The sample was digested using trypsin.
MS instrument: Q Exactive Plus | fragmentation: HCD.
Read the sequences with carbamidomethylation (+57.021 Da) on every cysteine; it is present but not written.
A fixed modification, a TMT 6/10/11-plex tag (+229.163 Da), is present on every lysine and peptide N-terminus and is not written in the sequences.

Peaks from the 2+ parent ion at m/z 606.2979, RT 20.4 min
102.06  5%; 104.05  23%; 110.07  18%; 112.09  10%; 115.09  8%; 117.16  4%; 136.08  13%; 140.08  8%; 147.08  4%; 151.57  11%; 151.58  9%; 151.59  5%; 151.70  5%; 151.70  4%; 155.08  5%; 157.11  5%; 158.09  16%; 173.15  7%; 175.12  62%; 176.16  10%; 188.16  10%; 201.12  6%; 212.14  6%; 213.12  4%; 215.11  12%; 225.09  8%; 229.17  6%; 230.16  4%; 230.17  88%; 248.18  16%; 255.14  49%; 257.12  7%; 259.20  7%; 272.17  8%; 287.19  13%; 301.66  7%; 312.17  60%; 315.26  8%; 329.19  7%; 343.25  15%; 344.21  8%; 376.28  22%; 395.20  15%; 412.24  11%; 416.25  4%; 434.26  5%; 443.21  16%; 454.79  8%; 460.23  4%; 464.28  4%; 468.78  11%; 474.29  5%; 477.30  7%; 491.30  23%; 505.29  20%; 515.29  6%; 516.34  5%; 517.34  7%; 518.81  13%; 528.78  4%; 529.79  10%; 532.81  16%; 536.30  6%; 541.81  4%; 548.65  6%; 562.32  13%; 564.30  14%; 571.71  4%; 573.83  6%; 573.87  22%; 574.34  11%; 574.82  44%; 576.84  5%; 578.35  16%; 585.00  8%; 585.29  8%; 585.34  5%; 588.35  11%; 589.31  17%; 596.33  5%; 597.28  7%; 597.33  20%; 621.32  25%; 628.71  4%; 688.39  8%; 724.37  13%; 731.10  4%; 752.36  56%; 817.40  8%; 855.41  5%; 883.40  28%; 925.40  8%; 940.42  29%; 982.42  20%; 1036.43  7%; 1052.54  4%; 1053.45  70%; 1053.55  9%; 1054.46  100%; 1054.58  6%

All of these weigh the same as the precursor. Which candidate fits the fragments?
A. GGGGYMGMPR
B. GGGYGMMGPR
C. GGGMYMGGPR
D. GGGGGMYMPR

Answer: B
How many b and y ions match? 9 for A, 12 for B, 8 for C and 7 for D.

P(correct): 99%
Marked peaks: 230.17 is intact tag | 175.12 is y1 | 312.17 is y3-NH3 | 752.36 is b6 | 255.14 is y2-NH3 | 940.42 is b8 | 883.40 is b7 | 621.32 is b5 | 104.05 is imm. M | 443.21 is y4-NH3 | 158.09 is y1-NH3 | 564.30 is b4 | 136.08 is imm. Y | 287.19 is b1 | 724.37 is a6 | 112.09 is imm. R-NH3 | 272.17 is y2 | 344.21 is b2 | 925.40 is y9 | 329.19 is y3 | 259.20 is a1 | 536.30 is a4 | 855.41 is a7 | 157.11 is y1-H2O | 460.23 is y4